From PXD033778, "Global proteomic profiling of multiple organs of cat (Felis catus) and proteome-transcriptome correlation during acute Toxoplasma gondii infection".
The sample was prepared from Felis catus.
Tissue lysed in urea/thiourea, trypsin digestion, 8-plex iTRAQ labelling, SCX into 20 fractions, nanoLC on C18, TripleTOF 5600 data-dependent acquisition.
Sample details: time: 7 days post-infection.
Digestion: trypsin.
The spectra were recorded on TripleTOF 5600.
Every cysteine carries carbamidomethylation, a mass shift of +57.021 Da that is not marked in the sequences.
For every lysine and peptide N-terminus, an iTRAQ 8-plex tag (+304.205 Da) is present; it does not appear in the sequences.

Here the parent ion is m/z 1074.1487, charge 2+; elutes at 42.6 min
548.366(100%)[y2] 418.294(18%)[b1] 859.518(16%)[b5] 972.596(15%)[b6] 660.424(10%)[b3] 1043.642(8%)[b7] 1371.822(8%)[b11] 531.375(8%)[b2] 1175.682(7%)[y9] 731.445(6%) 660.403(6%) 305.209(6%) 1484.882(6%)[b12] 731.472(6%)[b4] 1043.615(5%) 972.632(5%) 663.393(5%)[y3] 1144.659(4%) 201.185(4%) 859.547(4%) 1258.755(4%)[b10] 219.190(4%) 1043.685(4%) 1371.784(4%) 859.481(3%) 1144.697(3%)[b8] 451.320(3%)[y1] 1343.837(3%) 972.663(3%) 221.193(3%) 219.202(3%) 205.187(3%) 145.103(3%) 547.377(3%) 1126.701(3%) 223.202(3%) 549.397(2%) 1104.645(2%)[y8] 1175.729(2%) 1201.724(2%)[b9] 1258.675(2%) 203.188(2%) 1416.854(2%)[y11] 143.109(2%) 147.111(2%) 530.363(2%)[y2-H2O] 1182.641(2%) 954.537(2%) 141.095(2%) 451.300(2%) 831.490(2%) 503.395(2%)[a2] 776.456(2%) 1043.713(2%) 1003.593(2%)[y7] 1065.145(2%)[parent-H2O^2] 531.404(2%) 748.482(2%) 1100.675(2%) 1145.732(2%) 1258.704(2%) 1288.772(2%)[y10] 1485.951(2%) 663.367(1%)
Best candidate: LLEAQIATGGIIDPK (99%)
Precursor mass error: +0.3 ppm; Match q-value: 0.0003; Protein match: SH3 domain-containing protein (DSP, A0ABI7XPD1)